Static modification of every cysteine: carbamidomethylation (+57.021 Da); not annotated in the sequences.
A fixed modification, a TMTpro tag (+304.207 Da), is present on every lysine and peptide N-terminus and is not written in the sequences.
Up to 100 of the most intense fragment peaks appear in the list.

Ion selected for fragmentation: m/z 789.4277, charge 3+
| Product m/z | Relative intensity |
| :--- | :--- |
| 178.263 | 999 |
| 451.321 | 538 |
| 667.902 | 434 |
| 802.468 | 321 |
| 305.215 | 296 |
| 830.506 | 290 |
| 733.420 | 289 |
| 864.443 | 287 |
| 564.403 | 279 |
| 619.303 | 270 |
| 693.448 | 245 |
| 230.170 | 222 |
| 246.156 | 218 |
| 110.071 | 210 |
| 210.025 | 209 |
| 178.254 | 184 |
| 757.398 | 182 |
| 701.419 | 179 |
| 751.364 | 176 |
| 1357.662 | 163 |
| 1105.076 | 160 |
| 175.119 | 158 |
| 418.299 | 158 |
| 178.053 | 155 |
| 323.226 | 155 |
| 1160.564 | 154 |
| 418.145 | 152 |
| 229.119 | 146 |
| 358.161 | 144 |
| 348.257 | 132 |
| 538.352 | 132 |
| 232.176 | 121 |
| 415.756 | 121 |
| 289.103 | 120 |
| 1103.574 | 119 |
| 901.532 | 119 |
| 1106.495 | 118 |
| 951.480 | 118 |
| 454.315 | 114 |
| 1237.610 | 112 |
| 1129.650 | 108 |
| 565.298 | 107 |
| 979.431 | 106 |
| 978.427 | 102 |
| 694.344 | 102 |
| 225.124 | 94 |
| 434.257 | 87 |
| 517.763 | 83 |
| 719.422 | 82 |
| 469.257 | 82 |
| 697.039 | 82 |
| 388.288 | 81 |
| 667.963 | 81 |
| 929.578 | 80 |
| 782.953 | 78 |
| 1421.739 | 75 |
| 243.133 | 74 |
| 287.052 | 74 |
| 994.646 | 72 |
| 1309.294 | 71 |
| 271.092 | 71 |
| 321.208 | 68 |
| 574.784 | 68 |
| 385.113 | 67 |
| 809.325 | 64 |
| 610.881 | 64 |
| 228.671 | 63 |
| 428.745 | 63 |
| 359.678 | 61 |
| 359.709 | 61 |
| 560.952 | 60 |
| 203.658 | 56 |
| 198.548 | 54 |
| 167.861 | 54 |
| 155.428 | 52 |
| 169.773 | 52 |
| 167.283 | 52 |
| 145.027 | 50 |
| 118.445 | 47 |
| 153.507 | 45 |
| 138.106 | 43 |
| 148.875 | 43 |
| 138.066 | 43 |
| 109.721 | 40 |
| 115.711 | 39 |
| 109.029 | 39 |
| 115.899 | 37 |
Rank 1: EMEGISTNAAEVHEIK
Chance of being right: 0.99
Chemical formula: C89[13C]14H170N22[15N]4O34S | Calculated mass: 2365.2445 Da | Backbone bonds with an ion: 12 of 15 | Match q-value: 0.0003 | Taxon: Mus musculus | Neutral mass: 2365.261 Da | Order not fixed by the main ion series: T7-A9, A10-E11
Assigned peaks:
imm(H): 110.071
cleaved tag: 305.215
y4++: 415.756
b1: 434.257
y1: 451.321
y2: 564.403
b2: 565.298
y3: 693.448
b3: 694.344
b4: 751.364
y4: 830.506
b5: 864.443
y5: 929.578
b6: 951.480
y7: 1129.650
b9: 1237.610

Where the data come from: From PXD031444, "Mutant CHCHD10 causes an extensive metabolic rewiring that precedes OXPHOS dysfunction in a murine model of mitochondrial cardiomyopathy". Sampled organism(s): Mus musculus. Sample details: material: heart. Protein cleavage by trypsin. Note that the data were acquired on Orbitrap Fusion Lumos with HCD fragmentation.